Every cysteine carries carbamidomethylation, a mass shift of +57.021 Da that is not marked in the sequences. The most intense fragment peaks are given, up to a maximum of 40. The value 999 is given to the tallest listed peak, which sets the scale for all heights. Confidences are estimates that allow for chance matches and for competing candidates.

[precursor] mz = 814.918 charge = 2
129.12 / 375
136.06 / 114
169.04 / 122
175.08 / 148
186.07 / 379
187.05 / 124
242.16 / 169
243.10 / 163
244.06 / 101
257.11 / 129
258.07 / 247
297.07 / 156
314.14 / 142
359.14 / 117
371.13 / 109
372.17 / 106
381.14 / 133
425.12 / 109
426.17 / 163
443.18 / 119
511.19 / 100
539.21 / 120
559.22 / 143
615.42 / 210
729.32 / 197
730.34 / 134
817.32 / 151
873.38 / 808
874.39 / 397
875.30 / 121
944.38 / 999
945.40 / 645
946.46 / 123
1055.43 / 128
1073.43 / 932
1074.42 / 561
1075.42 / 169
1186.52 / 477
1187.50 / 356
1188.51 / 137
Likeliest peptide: ANAGELEAGSGLAELAR 99%
Modifications: none | Residues whose order the peaks leave open: A1-N2, G9-S10, G11-L12, A13-E14, L15-A16
Ion assignments: y1 at 175.08 | y3 at 359.14 | y5 at 559.22 | y7 at 729.32 | y9 at 873.38 | y10 at 944.38 | y11 at 1073.43 | y12 at 1186.52 | b2 at 186.07 | b3 at 257.11 | b4 at 314.14 | b5 at 443.18 | y11-H2O at 1055.43 | b2-NH3 at 169.04 | b4-NH3 at 297.07 | b5-H2O at 425.12 | b5-NH3 at 426.17 | b6-NH3 at 539.21 | y9 13C at 874.39 | y10 13C at 945.40 | y11 13C at 1074.42 | y12 13C at 1187.50

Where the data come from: Derived from Exaiptasia diaphana. Digested with trypsin. The instrument in this experiment was Orbitrap Fusion Lumos; ions were fragmented by HCD. Fragment masses are of low resolution, good to about 0.5 m/z.